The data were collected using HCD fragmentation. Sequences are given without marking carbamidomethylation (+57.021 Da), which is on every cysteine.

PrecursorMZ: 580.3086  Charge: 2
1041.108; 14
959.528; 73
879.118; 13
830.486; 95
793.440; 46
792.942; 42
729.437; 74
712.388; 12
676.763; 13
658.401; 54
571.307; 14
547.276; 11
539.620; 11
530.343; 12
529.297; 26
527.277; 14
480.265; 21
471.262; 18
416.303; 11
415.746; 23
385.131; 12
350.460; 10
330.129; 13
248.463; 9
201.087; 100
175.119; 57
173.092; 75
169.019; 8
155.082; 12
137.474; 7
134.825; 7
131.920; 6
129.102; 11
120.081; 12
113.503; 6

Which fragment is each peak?
y1 +R 175.12
y4 +NLK 530.34
y5 +Q 658.40
y6 +A 729.44
y7 +T 830.49
y7 2+ 415.75
y8 +E 959.53
y8 2+ 480.27
b2 +AE 201.09
b3 +E 330.13
y8-H2O 2+ 471.26
a2 173.09
precursor-H2O 2+ 571.31

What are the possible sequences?
AEETAQNLKR [near certain, 99%]